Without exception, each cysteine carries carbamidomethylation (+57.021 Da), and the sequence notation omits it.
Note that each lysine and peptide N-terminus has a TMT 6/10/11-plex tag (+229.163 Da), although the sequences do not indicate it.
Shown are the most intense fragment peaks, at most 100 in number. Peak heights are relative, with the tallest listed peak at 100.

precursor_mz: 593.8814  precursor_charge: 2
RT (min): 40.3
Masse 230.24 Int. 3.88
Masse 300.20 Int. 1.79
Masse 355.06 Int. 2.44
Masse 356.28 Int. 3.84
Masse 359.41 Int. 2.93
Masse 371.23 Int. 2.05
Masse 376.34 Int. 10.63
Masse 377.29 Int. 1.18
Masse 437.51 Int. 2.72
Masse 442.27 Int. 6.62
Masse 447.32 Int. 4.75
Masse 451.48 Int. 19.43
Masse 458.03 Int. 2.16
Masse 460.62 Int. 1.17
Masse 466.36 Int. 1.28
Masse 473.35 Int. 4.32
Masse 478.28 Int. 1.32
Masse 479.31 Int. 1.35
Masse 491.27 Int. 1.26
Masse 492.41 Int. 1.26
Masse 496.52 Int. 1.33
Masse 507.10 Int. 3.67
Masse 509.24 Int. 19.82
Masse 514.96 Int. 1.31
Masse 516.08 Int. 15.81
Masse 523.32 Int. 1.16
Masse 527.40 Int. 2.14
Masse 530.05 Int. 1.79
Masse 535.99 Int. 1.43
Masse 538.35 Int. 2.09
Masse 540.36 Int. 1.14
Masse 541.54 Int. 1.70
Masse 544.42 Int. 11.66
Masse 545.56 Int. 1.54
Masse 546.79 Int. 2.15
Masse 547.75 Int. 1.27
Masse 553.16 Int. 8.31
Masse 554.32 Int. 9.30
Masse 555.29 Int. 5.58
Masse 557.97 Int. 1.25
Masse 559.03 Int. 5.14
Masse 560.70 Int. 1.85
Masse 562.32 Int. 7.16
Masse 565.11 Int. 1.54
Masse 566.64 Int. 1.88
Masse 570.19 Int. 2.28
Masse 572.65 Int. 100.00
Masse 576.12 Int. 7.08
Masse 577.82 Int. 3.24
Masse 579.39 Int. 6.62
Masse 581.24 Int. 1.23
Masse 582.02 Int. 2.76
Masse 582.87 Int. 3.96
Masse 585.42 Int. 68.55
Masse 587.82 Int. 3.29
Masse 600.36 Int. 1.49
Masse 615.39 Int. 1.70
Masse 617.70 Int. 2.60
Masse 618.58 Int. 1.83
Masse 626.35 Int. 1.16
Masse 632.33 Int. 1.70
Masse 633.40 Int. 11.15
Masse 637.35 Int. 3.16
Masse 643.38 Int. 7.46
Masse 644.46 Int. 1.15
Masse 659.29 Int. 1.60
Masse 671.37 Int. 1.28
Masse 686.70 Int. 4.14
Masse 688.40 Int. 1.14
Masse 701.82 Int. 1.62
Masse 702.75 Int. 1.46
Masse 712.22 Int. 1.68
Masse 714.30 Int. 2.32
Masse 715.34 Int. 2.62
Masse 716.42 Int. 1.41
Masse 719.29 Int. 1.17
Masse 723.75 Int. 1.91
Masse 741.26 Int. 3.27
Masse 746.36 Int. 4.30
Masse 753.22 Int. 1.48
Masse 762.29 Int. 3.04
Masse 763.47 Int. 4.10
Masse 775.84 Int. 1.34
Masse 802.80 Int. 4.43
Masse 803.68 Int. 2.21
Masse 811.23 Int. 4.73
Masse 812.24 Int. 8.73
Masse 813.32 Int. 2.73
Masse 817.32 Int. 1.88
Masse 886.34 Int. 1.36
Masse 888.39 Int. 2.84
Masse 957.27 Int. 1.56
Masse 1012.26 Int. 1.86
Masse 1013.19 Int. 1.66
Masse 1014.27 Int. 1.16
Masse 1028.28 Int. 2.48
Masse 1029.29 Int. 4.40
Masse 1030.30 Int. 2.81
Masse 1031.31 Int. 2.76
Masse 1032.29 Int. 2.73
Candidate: AATAAVPK
Probability: 45%
Alternatives: AATAAPVK (confidence 15%)
The peaks leave doubt about the order of one residue pair.
Neutral mass: 1185.748 Da
Marked peaks, taking the likeliest candidate:
y1 376.34
y1 iso1 377.29
b4 544.42
b4 iso1 545.56
y3-H2O 554.32
y3 572.65

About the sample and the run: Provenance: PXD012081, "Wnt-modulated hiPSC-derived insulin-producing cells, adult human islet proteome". The origin of the sample is Homo sapiens. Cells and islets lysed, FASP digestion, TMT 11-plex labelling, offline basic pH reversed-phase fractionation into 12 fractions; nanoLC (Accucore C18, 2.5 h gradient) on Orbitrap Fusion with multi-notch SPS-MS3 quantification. Sample details: run type: fraction series; material: hiPSC-derived pancreatic endocrine cells and adult pancreatic islets (mixed in TMT pool); extract: basic pH reversed-phase peptide fraction. For digestion, trypsin was used. Run on Orbitrap Fusion, fragmented with CID. The fragment scans are low resolution (about ±0.5 m/z).